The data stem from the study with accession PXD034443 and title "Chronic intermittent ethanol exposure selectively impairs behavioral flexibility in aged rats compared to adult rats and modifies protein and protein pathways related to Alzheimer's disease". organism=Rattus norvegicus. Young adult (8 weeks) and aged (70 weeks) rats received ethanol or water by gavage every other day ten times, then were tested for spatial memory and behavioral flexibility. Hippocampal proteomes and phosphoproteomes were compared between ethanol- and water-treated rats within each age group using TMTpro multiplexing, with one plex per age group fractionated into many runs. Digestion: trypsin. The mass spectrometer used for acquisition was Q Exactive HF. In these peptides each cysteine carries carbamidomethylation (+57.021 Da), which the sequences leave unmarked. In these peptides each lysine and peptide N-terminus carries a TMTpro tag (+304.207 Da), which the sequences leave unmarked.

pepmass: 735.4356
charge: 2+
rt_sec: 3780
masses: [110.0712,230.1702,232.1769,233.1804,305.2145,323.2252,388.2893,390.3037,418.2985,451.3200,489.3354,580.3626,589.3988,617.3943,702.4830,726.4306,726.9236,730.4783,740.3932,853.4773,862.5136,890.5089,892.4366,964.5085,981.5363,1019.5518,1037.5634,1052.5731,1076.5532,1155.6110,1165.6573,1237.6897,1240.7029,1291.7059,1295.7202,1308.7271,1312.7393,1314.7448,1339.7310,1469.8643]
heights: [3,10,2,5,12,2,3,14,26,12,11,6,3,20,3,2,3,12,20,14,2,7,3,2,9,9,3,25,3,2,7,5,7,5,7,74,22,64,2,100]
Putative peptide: IAQLCEK
How sure: 99%
Mods: only the fixed ones; Theoretical neutral mass: 1468.8569 Da; Precursor mass error: -0.2 ppm; Intensity explained: 58%; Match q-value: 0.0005; From protein: Clathrin heavy chain 1 (Cltc, P11442); Position in protein: 613-619; Measured neutral mass: 1468.857 Da; Specificity: one end was not made by the enzyme; Residues the ladder does not order: none
What each peak is: prec at 1469.86; b1 at 418.30; y6 at 1052.57; y3 at 740.39; b3 at 617.39; y4 at 853.48; a1 at 390.30; intact tag at 305.21; b4 at 730.48; y1 at 451.32; b2 at 489.34; b6 at 1019.55; y5 at 981.54; b5 at 890.51; y2 at 580.36; prec-NH3++ at 726.92; a4 at 702.48; a3 at 589.40; y5-NH3 at 964.51; prec-H2O++ at 726.43; a5 at 862.51